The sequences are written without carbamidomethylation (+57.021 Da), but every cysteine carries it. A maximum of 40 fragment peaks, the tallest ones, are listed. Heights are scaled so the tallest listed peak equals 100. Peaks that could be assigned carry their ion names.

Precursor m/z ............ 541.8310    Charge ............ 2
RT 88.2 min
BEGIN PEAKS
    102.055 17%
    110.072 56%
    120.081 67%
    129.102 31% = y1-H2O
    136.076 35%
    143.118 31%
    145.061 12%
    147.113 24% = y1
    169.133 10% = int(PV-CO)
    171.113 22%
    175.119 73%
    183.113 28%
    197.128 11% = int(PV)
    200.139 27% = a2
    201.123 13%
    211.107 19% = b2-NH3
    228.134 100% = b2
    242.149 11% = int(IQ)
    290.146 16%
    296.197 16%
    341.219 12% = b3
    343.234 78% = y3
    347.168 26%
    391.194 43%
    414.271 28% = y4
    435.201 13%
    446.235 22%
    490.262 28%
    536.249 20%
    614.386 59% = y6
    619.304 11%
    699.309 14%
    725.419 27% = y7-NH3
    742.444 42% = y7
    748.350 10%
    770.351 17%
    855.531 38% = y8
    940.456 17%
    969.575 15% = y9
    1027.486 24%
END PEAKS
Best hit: LNIQSLAPVK - 99%
Mass error: -1.9 ppm
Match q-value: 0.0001
Taxon: Mus musculus
Observed mass: 1081.647 Da
Apparently also in the isolation window: ISGASEKDIVHSGLAYTMER (4+, m/z 541.77): y1 175.119, b2 201.123, y3 435.201, y4 536.249, y5 699.309, y6 770.351, y8 940.456, y9 1027.486

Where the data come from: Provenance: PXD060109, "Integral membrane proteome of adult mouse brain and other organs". organism=Mus musculus. Sample details: genotype: wild type; material: skeletal muscle; extract: integral membrane fraction (carbonate-extracted); time: adult. Enzyme: trypsin.